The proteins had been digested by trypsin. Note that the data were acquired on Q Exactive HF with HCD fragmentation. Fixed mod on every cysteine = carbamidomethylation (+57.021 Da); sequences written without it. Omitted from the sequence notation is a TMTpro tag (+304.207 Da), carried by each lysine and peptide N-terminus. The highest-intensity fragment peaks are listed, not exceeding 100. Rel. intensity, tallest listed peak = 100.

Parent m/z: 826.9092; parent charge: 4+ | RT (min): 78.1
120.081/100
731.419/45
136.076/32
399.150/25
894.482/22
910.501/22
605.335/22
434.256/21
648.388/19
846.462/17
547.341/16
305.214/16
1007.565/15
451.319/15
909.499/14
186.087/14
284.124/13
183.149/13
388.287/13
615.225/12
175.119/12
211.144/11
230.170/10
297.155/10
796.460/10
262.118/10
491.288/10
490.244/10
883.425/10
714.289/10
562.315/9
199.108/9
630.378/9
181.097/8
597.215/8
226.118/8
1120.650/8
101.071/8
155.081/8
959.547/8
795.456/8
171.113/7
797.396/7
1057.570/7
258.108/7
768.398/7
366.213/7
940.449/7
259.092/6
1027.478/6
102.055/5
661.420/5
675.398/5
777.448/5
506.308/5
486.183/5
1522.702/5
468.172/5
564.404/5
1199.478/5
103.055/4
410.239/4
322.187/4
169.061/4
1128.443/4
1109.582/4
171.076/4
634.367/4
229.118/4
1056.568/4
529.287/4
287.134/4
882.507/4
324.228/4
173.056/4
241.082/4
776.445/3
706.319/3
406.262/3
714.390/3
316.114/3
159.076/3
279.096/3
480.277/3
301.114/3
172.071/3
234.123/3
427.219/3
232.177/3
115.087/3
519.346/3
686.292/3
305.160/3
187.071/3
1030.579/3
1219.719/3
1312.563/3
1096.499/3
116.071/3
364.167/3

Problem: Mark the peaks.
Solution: y_1 +R (175.119) | y_2 +F (322.187) | y_4 +AI (506.308) | y_5 +Q (634.367) | y_6 +P (731.419) | y_6^2 (366.213) | y_7 +Y (894.482) | y_8 +L (1007.565) | y_9 +I (1120.650) | y_10 +V (1219.719) | b_1 +W (491.288) | b_2 +N (605.335) | b_3 +Y (768.398) | b_4 +D (883.425) | b_5 +G (940.449) | b_6 +S (1027.478) | y_2-17 (305.160) | y_6-17 (714.390) | b_7-18 (1096.499) | APG internal (226.118) | PGE internal (284.124) | TGQ internal (287.134) | QAP internal (297.155) | PGED internal (399.150) | PQAI internal (410.239) | PGEDS internal (486.183) | PGEDSE internal (615.225) | imm(Q) (101.071) | imm(E) (102.055) | imm(F) (120.081) | imm(Y) (136.076) | cleaved tag (305.214)

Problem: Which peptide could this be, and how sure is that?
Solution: {"WNYDGSSTGQAPGEDSEVILYPQAIFR": "almost certain, 99%"}

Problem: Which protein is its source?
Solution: Glutamine synthetase, chloroplastic/mitochondrial (GLN2, Q43127), residues 111 to 137; number of other genes with the same peptide: 2.

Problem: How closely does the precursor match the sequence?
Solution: Using the theoretical m/z of 826.9075, one obtains an error of +2.1 ppm.

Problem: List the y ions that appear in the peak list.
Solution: y1, y2, y4, y5, y6, y7, y8, y9 and y10.

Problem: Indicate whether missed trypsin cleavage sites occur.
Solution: None present.